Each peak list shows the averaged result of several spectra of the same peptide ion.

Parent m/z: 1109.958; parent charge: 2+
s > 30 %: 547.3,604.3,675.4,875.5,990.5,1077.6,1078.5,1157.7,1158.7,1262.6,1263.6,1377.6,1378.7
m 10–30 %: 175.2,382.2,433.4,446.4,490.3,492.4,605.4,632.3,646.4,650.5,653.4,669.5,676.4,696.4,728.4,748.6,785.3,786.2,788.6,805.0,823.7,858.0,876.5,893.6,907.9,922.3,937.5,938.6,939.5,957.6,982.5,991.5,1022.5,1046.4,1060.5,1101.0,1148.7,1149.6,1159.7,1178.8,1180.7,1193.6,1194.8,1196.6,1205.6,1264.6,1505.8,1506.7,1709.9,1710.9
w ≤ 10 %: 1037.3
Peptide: ASM(ox)GM(ox)GFQDGGASDSLAGGGGGSGR - 99%
Share of listed intensity explained: 64%; Residues the ladder does not order: A1-M5, G6-F7, G21-G24
Peak assignments: 175.2 y1 | 433.4 y5 | 490.3 y6 | 492.4 b5-H2O | 547.3 y7 | 604.3 y8 | 605.4 y8 M+1 | 675.4 y9 | 676.4 y9 M+1 | 696.4 b7-H2O | 788.6 y10 | 875.5 y11 | 876.5 y11 M+1 | 957.6 b9 or y22++ | 990.5 y12 | 991.5 y12 M+1 | 1060.5 y13-NH3 | 1077.6 y13 | 1078.5 y13 M+1 | 1101.0 precursor-H2O++ | 1148.7 y14 | 1149.6 y14 M+1 | 1205.6 y15 | 1262.6 y16 | 1263.6 y16 M+1 | 1377.6 y17 | 1378.7 y17 M+1 | 1505.8 y18 | 1506.7 y18 M+1 | 1709.9 y20 | 1710.9 y20 M+1

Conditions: The sample comes from Zea mays. The data were collected using HCD fragmentation. MS2 resolution: low (0.5 m/z tolerance).